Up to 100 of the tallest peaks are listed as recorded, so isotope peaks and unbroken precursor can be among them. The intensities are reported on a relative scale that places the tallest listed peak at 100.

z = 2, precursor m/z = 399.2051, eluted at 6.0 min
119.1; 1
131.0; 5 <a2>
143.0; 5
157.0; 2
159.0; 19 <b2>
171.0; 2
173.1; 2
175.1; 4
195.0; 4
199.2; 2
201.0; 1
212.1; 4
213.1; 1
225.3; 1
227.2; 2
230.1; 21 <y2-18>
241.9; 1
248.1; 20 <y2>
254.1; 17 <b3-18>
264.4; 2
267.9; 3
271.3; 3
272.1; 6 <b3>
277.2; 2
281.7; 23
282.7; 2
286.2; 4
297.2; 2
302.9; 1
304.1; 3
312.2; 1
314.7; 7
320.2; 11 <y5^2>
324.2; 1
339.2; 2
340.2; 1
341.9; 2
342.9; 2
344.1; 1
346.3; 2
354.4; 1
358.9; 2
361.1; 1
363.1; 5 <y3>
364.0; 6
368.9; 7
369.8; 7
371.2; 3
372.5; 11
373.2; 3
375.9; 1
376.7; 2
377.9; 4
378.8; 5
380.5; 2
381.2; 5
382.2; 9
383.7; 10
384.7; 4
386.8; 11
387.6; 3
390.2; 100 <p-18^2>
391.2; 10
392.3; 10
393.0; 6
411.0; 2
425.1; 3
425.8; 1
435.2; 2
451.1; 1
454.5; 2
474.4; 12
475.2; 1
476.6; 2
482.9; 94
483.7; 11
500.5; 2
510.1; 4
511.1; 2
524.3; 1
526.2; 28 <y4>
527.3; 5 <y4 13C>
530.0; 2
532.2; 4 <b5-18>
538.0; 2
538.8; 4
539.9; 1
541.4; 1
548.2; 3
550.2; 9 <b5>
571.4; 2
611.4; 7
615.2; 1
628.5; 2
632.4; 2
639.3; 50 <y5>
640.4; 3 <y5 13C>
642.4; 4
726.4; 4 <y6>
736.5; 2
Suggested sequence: ASLYDTK, probability 98%
Modifications: none | Elemental formula: C35H56N8O13 | Monoisotopic mass: 796.3967 Da | Bond coverage: 5 of 6 | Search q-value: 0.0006 | Protein: Manganese/iron superoxide dismutase C-terminal domain-containing protein (Tb04.26G5.610, Q585I1) | Position in protein: 218-224 | Species: Trypanosoma brucei | Order not fixed by the main ion series: T6-K7

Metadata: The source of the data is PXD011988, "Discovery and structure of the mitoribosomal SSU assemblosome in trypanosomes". The origin of the sample is Trypanosoma brucei brucei TREU927. Reduction (TCEP), alkylation (iodoacetamide), Lys-C and trypsin digestion, Sep-Pak tC18 cleanup; LC-MS/MS on LTQ Orbitrap Elite, 120,000 resolution MS1, ion trap fragmentation. Sample conditions: strain: TREU927; material: affinity-purified mitoribosomal small subunit assembly intermediate. Protein cleavage by trypsin. Analysis was carried out on LTQ Orbitrap Elite. Fragments were measured at unit resolution, so match them within 0.5 m/z.